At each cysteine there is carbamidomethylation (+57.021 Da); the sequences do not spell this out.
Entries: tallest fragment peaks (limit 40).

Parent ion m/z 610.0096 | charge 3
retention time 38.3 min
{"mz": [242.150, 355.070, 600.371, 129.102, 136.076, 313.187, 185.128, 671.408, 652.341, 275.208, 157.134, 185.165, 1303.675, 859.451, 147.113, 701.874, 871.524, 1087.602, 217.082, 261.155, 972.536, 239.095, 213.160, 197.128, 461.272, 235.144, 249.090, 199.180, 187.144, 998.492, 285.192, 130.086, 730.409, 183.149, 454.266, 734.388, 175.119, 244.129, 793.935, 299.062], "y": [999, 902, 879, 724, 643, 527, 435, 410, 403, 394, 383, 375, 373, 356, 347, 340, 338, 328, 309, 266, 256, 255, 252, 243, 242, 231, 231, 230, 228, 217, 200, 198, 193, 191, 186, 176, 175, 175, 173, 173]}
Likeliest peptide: AGLAIVSQ[+0.9840]SESLAPLDKK (98%)
Mods: deamidation on Q8 | Calculated mass: 1826.9989 Da | Mass error: +4.4 ppm | Explained intensity: 63% | Bonds covered: 10 of 17 | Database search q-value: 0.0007 | Protein: thymidine phosphorylase (pdp, B5Y8P2) | Residues: 146-163 | Organism: Coprothermobacter proteolyticus | Precursor neutral mass: 1827.007 Da | Order not fixed by the main ion series: A1-L3, S7-Q8, S9-E10, S11-L12, P14-D16
Fragment ions: b3+ at 242.150, y5+ at 600.371, y1-H2O+ at 129.102, b4+ at 313.187, int LA at 185.128, y6+ at 671.408, y12++ at 652.341, y2+ at 275.208, int LA-CO at 157.134, int IV-CO at 185.165, y12+ at 1303.675, y1+ at 147.113, y13++ at 701.874, y8+ at 871.524, y10+ at 1087.602, int SQ[+0.9840] at 217.082, int IV at 213.160, a4+ at 285.192, y1-NH3+ at 130.086, int PLDK at 454.266, int DK at 244.129, y15++ at 793.935

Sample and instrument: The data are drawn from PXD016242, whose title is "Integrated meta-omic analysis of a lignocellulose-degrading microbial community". The peptides come from proteins digested with trypsin. The spectra come from Q Exactive, and fragmentation was by HCD.